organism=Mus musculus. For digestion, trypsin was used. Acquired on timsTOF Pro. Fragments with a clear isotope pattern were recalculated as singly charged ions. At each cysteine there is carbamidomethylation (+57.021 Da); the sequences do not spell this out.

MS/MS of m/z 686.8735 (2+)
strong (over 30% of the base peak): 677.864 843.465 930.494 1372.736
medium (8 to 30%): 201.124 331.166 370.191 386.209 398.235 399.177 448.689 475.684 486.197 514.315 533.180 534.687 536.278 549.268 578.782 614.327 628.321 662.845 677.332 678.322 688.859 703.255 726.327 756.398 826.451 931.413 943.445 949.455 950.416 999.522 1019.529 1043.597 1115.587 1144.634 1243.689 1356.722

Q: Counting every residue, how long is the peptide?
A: 12 residues in total.

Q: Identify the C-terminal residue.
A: Lysine (K).

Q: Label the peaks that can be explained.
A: 514.315 y4; 843.465 y7; 930.494 y8; 1043.597 y9; 1144.634 y10; 1243.689 y11; 826.451 y7-NH3; 201.124 a2; 677.864 p-H2O++; 1372.736 p

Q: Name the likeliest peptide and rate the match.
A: EVTISSLEPNRK (0.99)

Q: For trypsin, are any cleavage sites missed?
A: Count: 1. Location: after R11.

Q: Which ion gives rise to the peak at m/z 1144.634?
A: Identity of m/z 1144.634: y10 - the last 10 residues (TISSLEPNRK), charge 1+.

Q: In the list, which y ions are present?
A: y4, y7, y8, y9, y10 and y11.

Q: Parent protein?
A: Tenascin XB (Tnxb, A0A5F8MPH8), residues 3523 to 3534; it is shared, with other genes numbering 1.